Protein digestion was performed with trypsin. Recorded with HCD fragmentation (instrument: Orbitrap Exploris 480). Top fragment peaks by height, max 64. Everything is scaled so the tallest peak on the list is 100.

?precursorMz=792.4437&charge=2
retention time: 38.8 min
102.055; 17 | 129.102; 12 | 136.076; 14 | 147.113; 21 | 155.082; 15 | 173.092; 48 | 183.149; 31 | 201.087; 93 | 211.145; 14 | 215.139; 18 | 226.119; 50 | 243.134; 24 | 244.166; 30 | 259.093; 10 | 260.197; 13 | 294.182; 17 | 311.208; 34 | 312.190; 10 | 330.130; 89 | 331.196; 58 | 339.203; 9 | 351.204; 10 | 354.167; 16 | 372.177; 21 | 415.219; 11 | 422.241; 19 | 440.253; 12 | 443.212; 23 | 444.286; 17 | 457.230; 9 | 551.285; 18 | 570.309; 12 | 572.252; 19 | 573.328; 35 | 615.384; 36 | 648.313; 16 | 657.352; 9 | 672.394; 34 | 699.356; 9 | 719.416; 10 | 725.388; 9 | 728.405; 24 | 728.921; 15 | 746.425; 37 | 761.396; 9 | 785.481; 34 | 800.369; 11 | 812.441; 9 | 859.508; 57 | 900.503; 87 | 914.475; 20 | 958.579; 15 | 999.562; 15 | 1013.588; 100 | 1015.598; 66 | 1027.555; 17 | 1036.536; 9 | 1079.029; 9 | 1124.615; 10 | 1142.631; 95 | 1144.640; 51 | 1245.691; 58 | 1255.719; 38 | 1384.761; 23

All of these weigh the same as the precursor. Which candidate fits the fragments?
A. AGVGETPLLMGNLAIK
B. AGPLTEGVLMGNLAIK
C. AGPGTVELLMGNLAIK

B. Compare the matched b and y ions: 7 for A, 13 for B and 8 for C.

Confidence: near certain, 99%
Peaks accounted for:
ion	m/z
y10	1015.60
y12	1245.69
y8	859.51
y11	1144.64
b3	226.12
y7	746.43
y6	615.38
a4	311.21
y1	147.11
b5-18	422.24
b6-18	551.29
internal PLT-18	294.18
immonium E	102.06
y9	958.58
y2	260.20
b5	440.25
y1-18	129.10
y14-18^2	719.42
internal PLT	312.19
b8	725.39
b4	339.20
Probably mixed in: TVIREEWLPSYTENSPEMHVLDNGKQFIWASER [z=5] - y5 648.31, y6 761.40, b7 914.48, b8 1027.56, b9 1124.62